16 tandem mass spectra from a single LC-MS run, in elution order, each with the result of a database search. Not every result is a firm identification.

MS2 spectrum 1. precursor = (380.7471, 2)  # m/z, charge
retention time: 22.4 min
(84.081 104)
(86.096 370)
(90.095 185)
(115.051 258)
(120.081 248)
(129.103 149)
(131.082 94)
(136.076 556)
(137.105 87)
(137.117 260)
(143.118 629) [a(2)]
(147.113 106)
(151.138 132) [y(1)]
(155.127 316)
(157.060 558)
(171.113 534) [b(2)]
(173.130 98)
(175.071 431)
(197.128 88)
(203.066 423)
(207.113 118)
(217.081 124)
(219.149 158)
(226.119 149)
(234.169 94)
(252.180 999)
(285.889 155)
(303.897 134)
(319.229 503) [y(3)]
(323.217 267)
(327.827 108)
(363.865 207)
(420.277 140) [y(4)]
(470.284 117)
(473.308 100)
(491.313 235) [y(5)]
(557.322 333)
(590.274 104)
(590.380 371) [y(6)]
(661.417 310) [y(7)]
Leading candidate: VAVATPAK(+4)
Chance of being right: 99%
Modifications: a SILAC label on K8
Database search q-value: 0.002
Neutral mass: 759.480 Da
Order not fixed by the main ion series: P6-A7

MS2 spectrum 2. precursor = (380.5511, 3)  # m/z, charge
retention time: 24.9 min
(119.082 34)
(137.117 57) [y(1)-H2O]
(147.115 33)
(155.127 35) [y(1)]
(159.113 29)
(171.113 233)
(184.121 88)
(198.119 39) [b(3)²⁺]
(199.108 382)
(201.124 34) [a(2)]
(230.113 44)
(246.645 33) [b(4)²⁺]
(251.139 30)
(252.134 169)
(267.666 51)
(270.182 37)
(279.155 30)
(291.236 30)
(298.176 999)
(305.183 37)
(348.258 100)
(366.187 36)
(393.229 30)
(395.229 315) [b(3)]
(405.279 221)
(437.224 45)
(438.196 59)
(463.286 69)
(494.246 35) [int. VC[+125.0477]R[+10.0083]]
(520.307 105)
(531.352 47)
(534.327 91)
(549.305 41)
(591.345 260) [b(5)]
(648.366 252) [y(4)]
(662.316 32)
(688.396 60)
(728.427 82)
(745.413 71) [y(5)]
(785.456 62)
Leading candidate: DIR[+10.0083]PVC[+125.0477]R[+10.0083]K[+8.0142]
Chance of being right: 35%
Neutral mass: 1138.631 Da

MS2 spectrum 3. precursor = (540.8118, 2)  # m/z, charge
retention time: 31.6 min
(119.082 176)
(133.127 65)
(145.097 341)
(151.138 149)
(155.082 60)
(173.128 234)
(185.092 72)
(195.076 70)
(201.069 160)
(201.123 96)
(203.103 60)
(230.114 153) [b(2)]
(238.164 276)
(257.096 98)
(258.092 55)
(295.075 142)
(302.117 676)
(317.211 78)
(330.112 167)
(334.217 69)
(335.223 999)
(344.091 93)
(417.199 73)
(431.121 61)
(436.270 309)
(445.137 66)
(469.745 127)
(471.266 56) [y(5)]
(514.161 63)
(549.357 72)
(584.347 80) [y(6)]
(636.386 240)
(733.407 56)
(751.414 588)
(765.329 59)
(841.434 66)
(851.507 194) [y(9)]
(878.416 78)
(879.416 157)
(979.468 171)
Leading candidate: TQGPILTASGK(+8)
Chance of being right: 60%
Neutral mass: 1079.609 Da

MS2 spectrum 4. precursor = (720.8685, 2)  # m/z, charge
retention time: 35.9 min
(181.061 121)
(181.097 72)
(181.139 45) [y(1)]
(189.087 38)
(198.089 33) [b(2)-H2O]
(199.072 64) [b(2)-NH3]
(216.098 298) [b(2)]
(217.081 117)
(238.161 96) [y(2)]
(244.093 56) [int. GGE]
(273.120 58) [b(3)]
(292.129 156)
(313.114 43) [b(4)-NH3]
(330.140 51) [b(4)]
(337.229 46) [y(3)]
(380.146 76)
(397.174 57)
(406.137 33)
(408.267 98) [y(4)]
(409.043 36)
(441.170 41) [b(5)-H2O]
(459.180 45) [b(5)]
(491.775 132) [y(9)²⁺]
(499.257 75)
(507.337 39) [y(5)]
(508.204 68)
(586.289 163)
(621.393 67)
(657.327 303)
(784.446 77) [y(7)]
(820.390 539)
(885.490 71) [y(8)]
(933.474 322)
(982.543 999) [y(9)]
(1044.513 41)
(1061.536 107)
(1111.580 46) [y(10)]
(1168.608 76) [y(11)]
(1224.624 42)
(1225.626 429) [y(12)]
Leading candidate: SQGGEPTYNVAVGR(+6)
Chance of being right: 90%
Modifications: a heavy SILAC label on R14
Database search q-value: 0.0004
Neutral mass: 1439.722 Da
Order not fixed by the main ion series: S1-Q2, Y8-N9

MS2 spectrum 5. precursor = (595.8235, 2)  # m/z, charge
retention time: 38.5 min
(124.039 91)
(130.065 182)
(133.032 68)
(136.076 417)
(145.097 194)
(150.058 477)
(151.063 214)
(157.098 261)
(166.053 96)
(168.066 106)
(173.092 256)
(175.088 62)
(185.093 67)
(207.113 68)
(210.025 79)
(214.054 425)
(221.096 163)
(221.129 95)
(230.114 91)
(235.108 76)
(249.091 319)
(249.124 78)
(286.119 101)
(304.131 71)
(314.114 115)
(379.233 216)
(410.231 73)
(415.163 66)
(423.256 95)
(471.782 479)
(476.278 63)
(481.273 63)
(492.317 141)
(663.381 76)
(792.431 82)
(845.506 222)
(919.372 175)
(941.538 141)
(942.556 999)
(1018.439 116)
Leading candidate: no reliable match
Neutral mass: 1189.632 Da

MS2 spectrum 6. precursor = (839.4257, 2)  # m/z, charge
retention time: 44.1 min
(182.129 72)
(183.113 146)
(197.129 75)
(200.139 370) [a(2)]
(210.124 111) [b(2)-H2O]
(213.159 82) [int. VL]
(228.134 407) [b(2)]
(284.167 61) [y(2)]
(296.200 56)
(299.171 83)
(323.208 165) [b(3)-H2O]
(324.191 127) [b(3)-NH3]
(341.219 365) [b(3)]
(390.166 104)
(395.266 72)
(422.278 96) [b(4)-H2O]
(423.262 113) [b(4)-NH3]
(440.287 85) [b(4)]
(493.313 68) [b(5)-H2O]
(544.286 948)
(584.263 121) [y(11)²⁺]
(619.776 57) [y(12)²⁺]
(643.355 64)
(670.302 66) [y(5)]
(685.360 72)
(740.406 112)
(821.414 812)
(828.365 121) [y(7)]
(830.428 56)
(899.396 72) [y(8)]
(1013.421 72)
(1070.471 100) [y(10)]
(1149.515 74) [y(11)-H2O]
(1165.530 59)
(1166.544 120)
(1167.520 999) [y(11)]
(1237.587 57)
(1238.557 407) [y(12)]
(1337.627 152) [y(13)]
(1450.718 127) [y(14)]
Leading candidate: QVLVAPGNAGTAC[+125.0477]SEK[+8.0142]
Chance of being right: 90%
Neutral mass: 1676.837 Da

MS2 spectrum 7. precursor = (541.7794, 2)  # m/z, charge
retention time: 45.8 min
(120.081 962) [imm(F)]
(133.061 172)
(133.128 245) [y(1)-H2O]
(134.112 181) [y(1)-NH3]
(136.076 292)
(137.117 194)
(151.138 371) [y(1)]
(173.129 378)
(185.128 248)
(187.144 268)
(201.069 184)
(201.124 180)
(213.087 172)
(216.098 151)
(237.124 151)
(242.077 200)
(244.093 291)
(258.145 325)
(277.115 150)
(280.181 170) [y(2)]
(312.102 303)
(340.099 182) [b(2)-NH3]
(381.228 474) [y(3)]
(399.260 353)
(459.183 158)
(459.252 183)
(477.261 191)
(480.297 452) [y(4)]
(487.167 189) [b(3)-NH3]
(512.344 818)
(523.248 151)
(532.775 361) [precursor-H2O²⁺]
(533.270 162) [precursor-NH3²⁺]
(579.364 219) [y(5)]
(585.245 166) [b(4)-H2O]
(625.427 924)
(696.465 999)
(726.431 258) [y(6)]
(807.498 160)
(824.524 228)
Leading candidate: QC[+125.0477]FVVTEK[+4.0251]
Chance of being right: 90%
Neutral mass: 1081.544 Da

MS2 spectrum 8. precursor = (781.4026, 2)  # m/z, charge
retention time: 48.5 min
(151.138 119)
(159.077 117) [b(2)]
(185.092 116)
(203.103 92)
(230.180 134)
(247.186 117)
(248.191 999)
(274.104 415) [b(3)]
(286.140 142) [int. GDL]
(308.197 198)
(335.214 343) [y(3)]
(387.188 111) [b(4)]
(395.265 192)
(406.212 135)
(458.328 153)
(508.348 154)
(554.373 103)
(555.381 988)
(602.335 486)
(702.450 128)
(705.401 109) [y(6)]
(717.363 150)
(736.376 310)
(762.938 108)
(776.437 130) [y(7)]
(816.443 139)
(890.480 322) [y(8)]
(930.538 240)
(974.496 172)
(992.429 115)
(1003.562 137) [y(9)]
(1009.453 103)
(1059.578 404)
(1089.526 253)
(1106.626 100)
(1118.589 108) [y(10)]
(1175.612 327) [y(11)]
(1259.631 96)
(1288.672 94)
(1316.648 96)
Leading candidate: TGDLGDINAEQLPGR(+6)
Chance of being right: 99%
Modifications: a heavy SILAC label on R15
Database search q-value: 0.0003
Neutral mass: 1560.791 Da
Order not fixed by the main ion series: T1-G2, E10-L12, P13-R15

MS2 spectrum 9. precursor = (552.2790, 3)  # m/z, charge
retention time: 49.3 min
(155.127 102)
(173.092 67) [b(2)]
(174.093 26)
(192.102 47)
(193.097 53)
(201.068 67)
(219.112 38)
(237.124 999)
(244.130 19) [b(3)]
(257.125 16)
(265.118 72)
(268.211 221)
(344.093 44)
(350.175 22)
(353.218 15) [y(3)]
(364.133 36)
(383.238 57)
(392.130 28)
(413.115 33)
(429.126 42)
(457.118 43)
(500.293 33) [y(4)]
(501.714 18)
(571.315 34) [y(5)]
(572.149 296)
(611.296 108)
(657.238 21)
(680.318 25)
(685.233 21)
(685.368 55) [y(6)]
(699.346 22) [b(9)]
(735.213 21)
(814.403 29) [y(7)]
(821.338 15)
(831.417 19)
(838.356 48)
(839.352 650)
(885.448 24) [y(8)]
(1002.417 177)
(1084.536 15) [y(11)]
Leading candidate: TAAANAAAGAAENAFR(+10)AP
Chance of being right: 90%
Modifications: a heavy SILAC label on R16
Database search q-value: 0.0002
Neutral mass: 1653.815 Da
Order not fixed by the main ion series: T1-A2, A4-A7, A8-G9, R16-P18

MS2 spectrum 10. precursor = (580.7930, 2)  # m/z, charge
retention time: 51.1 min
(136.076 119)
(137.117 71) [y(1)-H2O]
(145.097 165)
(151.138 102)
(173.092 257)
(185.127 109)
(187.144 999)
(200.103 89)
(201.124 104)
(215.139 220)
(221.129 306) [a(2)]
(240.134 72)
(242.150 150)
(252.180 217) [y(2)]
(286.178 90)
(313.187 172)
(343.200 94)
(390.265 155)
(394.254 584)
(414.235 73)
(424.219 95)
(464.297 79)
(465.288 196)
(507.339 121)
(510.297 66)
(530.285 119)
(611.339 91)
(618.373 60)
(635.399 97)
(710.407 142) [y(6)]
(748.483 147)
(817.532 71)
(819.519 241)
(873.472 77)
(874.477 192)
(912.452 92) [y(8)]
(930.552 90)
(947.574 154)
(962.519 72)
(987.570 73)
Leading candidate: TFDSIVMDPK(+8)
Chance of being right: 50%
Neutral mass: 1159.571 Da

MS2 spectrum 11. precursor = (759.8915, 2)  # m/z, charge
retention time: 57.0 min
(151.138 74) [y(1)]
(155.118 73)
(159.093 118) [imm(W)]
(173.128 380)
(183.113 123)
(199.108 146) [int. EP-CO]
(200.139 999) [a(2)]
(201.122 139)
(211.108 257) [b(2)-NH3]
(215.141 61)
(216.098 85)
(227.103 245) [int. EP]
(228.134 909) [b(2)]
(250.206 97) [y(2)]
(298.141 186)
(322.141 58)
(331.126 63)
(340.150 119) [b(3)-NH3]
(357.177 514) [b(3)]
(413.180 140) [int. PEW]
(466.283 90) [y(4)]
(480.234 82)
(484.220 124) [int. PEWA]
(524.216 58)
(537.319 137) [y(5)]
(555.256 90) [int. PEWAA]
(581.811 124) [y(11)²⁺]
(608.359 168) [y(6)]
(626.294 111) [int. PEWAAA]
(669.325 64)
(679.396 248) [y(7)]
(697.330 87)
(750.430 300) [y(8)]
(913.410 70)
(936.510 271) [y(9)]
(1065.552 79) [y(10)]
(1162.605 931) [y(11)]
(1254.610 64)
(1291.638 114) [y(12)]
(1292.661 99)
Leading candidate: NLEPEWAAAASEVK(+4)
Chance of being right: 99%
Modifications: a SILAC label on K14
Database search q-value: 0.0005
Neutral mass: 1517.768 Da
Order not fixed by the main ion series: N1-L2, S11-E12

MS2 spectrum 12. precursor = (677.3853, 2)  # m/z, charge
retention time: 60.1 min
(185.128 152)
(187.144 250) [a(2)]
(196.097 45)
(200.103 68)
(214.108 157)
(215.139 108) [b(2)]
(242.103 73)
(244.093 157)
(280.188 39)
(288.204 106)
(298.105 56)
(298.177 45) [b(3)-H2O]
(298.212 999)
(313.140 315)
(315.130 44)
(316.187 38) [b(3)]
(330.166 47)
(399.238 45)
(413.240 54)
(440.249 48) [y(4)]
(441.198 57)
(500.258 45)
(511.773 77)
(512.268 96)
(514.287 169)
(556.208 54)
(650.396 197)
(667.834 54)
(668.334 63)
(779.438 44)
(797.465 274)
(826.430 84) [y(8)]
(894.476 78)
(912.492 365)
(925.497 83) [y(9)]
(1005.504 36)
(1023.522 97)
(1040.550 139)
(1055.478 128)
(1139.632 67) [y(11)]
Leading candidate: TLTIVDTGIGMTK(+4)
Chance of being right: 40%
Alternative assignments: TLTLVDTGIGMTK(+4), 40%
The I/L forms fit the peaks equally well.
Neutral mass: 1352.756 Da

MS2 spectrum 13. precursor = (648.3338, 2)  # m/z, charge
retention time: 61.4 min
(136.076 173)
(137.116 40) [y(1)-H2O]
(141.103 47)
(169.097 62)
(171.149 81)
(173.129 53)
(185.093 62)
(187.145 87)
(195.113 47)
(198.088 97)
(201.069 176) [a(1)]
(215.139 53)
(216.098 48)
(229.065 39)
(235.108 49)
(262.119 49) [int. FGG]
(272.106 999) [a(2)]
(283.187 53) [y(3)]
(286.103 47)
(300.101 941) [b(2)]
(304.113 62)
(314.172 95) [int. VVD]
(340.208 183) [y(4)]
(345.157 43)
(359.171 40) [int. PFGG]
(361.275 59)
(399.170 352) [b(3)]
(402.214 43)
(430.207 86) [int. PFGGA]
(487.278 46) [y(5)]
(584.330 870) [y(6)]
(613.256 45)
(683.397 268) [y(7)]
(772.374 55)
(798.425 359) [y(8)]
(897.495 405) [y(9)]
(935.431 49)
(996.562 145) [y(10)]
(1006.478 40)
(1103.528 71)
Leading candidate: C[+125.0477]AVVDVPFGGAK[+8.0142]
Chance of being right: 90%
Neutral mass: 1294.653 Da

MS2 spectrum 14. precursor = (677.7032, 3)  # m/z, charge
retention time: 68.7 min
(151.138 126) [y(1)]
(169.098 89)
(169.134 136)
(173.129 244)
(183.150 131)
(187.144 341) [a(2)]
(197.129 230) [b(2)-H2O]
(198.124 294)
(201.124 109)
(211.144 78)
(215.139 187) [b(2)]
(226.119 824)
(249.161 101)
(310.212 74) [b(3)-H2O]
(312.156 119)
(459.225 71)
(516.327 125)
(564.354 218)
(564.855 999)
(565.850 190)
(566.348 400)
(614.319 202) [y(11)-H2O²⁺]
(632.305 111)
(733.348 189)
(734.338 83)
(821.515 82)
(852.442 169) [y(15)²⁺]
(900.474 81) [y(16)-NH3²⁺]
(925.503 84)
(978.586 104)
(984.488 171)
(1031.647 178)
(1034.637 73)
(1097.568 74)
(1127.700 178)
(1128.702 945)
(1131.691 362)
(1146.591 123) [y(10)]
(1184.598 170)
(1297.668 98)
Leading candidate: ITLPVDFVTADK(+4)FDENAK(+4)
Chance of being right: 60%
Neutral mass: 2030.088 Da

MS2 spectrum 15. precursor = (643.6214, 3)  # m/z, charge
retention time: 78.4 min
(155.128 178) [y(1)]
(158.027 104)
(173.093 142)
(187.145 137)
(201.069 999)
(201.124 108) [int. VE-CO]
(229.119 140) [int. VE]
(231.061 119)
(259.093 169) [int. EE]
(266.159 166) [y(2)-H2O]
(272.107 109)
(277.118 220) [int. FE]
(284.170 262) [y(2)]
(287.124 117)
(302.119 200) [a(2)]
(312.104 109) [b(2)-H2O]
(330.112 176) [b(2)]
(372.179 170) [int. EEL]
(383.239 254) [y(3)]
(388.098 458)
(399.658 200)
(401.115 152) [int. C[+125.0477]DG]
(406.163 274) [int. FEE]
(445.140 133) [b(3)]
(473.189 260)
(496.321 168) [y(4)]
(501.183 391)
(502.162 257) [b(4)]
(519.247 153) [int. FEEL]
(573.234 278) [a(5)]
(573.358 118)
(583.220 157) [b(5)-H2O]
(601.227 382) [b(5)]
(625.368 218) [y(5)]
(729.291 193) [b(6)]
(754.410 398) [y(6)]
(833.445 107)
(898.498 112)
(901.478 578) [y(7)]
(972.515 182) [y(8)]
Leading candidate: TC[+125.0477]DGVQC[+125.0477]AFEELVEK[+8.0142]
Chance of being right: 90%
Neutral mass: 1927.842 Da

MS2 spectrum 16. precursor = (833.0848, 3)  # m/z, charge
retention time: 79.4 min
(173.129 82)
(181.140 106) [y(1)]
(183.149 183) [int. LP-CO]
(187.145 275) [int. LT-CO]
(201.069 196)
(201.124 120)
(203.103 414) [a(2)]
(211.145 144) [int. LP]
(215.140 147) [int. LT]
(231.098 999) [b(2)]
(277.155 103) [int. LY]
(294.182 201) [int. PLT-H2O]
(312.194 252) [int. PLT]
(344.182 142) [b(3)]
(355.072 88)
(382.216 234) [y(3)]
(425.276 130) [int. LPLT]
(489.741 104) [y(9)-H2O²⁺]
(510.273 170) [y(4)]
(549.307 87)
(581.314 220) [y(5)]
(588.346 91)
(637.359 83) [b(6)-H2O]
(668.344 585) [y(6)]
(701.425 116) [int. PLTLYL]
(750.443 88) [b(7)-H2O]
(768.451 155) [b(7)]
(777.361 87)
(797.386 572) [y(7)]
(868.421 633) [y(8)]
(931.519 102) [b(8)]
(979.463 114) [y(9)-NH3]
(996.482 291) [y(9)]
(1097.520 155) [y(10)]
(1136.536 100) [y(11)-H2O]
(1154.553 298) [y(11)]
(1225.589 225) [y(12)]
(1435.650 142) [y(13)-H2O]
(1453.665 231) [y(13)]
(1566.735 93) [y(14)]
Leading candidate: TELPLTLYLC[+125.0477]AGTQAESAQSNR[+6.0201]
Chance of being right: 90%
Neutral mass: 2496.233 Da

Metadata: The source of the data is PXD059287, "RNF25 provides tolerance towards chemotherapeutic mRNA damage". The analysed material came from Homo sapiens. Recorded for this sample: strain: HAP1; material: cells; dose: 5 µM; time: 4 hours; extract: diGly (ubiquitin remnant) peptide enrichment. The protease here was trypsin. Acquired on Q Exactive Plus with HCD.